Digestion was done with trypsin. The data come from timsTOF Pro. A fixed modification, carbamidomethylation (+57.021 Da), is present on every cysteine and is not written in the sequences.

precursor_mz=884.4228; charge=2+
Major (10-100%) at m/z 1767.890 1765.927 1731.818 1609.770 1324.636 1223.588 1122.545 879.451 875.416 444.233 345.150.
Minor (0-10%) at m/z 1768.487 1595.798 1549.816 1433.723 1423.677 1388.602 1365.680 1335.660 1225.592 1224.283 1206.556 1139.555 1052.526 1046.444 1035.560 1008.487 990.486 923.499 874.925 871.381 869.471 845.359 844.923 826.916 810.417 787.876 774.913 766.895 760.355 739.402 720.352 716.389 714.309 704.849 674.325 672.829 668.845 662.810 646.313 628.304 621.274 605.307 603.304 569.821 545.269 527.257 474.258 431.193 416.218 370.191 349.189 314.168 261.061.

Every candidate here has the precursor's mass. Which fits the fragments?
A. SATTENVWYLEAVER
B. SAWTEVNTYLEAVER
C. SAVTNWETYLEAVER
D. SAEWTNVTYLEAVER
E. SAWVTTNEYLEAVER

(E)

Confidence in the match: 0.99
Assignments:
y4	474.258
y5	603.304
y6	716.389
y7	879.451
y8	1008.487
y9	1122.545
y10	1223.588
y11	1324.636
y11 2+	662.810
y12	1423.677
y13	1609.770
b3	345.150
b5	545.269
b6	646.313
b7	760.355
y8-H2O	990.486
y10-NH3	1206.556
b5-H2O	527.257
b6-H2O	628.304
b8-H2O	871.381
p-H2O 2+	875.416
int LEA	314.168